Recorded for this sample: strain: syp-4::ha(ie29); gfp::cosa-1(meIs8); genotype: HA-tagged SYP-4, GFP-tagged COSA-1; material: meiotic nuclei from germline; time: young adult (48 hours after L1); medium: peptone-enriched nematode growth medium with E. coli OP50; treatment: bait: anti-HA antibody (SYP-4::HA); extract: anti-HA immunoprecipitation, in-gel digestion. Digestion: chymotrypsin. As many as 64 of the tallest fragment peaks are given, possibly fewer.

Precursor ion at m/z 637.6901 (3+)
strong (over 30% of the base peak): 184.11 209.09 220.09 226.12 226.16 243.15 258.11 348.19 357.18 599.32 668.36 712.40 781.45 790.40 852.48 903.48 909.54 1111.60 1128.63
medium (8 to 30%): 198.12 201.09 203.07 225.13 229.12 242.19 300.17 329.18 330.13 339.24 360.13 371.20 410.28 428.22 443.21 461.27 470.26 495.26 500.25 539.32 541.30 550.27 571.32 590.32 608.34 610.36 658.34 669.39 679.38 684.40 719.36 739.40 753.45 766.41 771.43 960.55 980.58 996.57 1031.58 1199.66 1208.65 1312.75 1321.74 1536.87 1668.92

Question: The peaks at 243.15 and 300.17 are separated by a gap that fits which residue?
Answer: It works out to 57.02, which fits glycine (G) (residue mass 57.02).

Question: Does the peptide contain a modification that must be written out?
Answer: None.

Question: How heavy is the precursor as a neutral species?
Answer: The calculation (m/z − 1.00728) × 3 returns 1910.048 Da.

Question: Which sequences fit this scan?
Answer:
1. NKGAEVIAPKLAEELKSN | 0.99

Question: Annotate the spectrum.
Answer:
220.09,y2
348.19,y3
461.27,y4
590.32,y5
719.36,y6
790.40,y7
903.48,y8
1031.58,y9
1128.63,y10
1199.66,y11
1312.75,y12
1668.92,y16
243.15,b2
300.17,b3
371.20,b4
500.25,b5
599.32,b6
712.40,b7
1321.74,b13
203.07,y2-17
1111.60,y10-17
225.13,b2-18
226.12,b2-17
766.41,b8-17
571.32,a6
201.09,internal AE
226.16,internal PK
229.12,internal EV
242.19,internal KL
258.11,internal GAE
330.13,internal AEE
339.24,internal PKL
357.18,internal GAEV
410.28,internal IAPK
443.21,internal LAEE
539.32,internal PKLAE
668.36,internal PKLAEE